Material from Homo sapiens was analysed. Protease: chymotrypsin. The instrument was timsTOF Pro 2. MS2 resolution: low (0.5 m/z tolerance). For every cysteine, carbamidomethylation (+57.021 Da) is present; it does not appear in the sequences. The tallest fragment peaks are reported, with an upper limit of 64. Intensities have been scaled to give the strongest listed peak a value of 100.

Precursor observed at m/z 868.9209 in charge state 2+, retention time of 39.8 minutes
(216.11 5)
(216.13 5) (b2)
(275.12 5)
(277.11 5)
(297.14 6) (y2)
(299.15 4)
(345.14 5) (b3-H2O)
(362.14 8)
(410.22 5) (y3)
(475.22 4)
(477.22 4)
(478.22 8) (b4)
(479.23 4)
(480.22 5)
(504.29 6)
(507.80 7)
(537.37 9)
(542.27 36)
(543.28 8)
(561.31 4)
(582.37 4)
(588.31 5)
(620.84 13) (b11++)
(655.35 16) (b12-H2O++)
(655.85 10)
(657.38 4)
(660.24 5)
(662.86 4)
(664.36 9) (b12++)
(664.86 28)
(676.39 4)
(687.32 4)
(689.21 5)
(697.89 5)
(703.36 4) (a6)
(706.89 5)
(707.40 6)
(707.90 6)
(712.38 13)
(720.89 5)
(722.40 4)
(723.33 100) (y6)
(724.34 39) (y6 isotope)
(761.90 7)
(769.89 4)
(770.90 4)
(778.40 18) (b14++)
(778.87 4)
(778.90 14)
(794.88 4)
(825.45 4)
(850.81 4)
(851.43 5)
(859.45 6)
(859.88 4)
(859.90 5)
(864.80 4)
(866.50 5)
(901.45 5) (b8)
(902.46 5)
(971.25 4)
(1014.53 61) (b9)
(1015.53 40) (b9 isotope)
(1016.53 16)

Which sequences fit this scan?
TNFDPRGLLPESLDY 90%

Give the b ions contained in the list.
b2, b4, b8, b9, b11, b12 and b14.

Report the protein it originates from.
Carbonic anhydrase 2 (CA2, P00918), residues 176 to 190.

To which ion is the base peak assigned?
Peak at m/z 723.33, assigned y6: the last 6 residues (PESLDY), charge 1+.